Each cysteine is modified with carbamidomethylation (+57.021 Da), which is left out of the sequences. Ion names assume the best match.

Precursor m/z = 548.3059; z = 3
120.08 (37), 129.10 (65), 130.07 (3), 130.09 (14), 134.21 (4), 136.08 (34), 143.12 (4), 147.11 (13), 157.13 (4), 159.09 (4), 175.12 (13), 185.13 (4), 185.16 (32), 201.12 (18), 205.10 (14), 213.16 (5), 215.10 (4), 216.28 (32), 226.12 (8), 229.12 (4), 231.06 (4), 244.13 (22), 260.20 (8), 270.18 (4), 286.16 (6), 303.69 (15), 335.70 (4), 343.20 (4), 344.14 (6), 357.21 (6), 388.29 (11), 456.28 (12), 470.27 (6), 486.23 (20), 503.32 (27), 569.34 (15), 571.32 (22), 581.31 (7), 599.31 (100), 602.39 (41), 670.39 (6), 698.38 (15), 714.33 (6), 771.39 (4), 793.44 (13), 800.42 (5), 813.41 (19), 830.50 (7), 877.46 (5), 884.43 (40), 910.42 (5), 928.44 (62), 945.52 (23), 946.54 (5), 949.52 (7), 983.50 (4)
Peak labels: 147.11 = y1; 260.20 = y2; 388.29 = y3; 503.32 = y4; 602.39 = y5; 830.50 = y7; 945.52 = y8; 486.23 = b4; 599.31 = b5; 698.38 = b6; 813.41 = b7; 928.44 = b8; 129.10 = y1-H2O; 130.09 = y1-NH3; 581.31 = b5-H2O; 910.42 = b8-H2O; 571.32 = a5; 157.13 = AL-CO internal; 185.13 = AL internal; 185.16 = LV-CO internal; 201.12 = DI-CO internal; 213.16 = LV internal; 215.10 = VD internal; 229.12 = DI internal; 231.06 = DD internal; 244.13 = DK internal; 343.20 = VDK internal; 344.14 = DDI internal; 357.21 = DKI internal; 456.28 = IVDK internal; 470.27 = REAL internal
Best candidate: EREALVDDIVDKIK - near certain, 99%
Formula: C71H123N19O25
Calculated monoisotopic mass: 1641.8938 Da
Precursor error: +1.3 ppm
Share of listed intensity explained: 67%
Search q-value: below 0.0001
Protein: GTP diphosphokinase (IGS65_007020, A0AAX1K114)
Position in protein: 213-226
Observed mass: 1641.896 Da

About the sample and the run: Sample: Streptococcus mutans serotype C. Bligh and Dyer protein extraction, trypsin/Lys-C digestion, nanoLC on C18 with a 260 min gradient, Q Exactive HF Orbitrap, label-free, data-dependent acquisition. Recorded for this sample: material: cytoplasmic membrane; medium: Terleckyj defined medium; genotype: wild type. The proteins had been digested by trypsin. The mass spectrometer used for acquisition was Q Exactive HF.